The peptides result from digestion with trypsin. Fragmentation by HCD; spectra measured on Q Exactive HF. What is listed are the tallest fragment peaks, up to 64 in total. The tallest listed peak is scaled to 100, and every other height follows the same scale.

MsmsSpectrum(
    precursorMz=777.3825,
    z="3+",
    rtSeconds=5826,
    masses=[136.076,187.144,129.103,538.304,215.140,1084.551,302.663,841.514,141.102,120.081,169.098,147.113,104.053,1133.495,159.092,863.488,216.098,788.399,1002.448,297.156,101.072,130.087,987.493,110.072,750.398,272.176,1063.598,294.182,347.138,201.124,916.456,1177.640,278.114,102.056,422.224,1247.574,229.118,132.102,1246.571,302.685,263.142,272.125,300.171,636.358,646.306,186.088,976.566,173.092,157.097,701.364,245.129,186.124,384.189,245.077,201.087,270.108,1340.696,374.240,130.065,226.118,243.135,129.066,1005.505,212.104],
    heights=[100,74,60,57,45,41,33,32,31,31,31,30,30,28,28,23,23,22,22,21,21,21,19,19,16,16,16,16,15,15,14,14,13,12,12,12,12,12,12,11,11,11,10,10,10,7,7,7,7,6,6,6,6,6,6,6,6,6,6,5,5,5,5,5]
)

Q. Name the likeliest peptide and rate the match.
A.
1. GVDIYTHSEMLPAQSYPFFK	99%

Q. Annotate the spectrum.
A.
- 147.113: y1+
- 294.182: y2+
- 538.304: y4+
- 701.364: y5+
- 788.399: y6+
- 916.456: y7+
- 987.493: y8+
- 1084.551: y9+
- 157.097: b2+
- 272.125: b3+
- 1002.448: b9+
- 1133.495: b10+
- 1246.571: b11+
- 130.087: y1-NH3+
- 129.103: a2+
- 141.102: int PA-CO
- 169.098: int PA
- 201.124: int DI-CO
- 216.098: int QS
- 229.118: int DI
- 245.129: int PF
- 297.156: int PAQ
- 384.189: int PAQS
- 101.072: imm(Q)
- 102.056: imm(E)
- 104.053: imm(M)
- 110.072: imm(H)
- 120.081: imm(F)
- 136.076: imm(Y)
- 1247.574: b11+ iso1

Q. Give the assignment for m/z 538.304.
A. m/z: 538.304 | Ion: y4+ | Description: the last 4 residues (PFFK), charge 1+

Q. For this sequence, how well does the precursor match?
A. Error in ppm: +7.2 (calculated m/z 777.3769).

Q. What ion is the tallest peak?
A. The peak at m/z 136.076 is assigned to imm(Y), which represents the immonium ion of tyrosine.